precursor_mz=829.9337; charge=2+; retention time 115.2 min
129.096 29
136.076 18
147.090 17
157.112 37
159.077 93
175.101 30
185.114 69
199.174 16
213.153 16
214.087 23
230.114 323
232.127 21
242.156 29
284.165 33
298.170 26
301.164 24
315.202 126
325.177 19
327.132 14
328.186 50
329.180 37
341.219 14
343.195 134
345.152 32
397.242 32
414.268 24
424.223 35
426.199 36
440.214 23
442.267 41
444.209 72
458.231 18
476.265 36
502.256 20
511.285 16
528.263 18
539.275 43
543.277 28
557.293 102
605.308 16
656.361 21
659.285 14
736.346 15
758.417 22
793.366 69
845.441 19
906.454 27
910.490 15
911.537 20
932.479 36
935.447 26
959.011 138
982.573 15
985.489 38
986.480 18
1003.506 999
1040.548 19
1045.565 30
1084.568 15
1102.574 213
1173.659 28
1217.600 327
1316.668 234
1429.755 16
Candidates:
#1 TGAIVDVPIGMEMLGR (99%)
PTMs: none
Theoretical neutral mass: 1657.8531 Da
Intensity explained: 72%
Cleavages seen: 11 of 15
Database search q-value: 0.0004
Stretches of unproven order: T1-G2, M13-R16
Marked peaks: 476.265 y4, 605.308 y5, 736.346 y6, 793.366 y7, 906.454 y8, 1003.506 y9, 502.256 y9++, 1102.574 y10, 1217.600 y11, 1316.668 y12, 1429.755 y13, 159.077 b2, 230.114 b3, 343.195 b4, 442.267 b5, 557.293 b6, 656.361 b7, 985.489 y9-H2O, 986.480 y9-NH3, 1084.568 y10-H2O, 543.277 y10-NH3++, 315.202 a4, 414.268 a5, 328.186 int. IVD, 341.219 int. GAIV, 659.285 int. PIGMEM

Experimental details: Sample organism: Paramecium tetraurelia. Anti-FLAG M2 agarose immunoprecipitation from whole-cell lysates, glycine or 3xFLAG peptide elution; TCEP reduction, MMTS blocking, trypsin digestion; nanoACQUITY RP-18 nano-LC, 160 min ACN gradient, Q Exactive data-dependent MS/MS. Experimental condition: material: whole-cell extract; time: beginning of sexual cycle (meiosis); medium: WGP medium, then starved; extract: anti-FLAG immunoprecipitate. Digestion: trypsin. Data were collected on Q Exactive.